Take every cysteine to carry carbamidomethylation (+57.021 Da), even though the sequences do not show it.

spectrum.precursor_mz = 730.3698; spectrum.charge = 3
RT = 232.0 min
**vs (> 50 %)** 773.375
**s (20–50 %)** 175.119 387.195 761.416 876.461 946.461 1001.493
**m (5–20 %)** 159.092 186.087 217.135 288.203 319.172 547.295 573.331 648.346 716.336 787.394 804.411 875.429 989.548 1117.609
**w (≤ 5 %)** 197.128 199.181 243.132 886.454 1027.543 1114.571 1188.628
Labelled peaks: [(175.119, "y1"), (319.172, "y3"), (773.375, "y7"), (387.195, "y7 2+"), (886.454, "y8"), (1001.493, "y9"), (1114.571, "y10"), (875.429, "b9"), (1188.628, "b12"), (716.336, "b7-NH3"), (243.132, "internal-EL")]
Possible identities:
1) TGAQVFEAASIIDLPELDGSR (fairly high, 90%)
Mods: none
Formula: C95H153N25O34
Theoretical neutral mass: 2188.1012 Da
Matched intensity: 51%
Bonds covered: 7 of 20
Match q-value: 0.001
Protein match: Adenine phosphoribosyltransferase (apt, A0A7W2QHD1)
Position in protein: 142-162
Measured neutral mass: 2188.088 Da

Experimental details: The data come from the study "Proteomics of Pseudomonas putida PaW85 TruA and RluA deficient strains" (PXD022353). The sample comes from Pseudomonas putida KT2440. The sample: strain: PaW85 (KT2440 isogenic); material: whole cells; genotype: wild type; medium: M9 glucose + casamino acids; time: mid-log phase. Proteolysis: trypsin. The mass spectrometer was LTQ Orbitrap XL.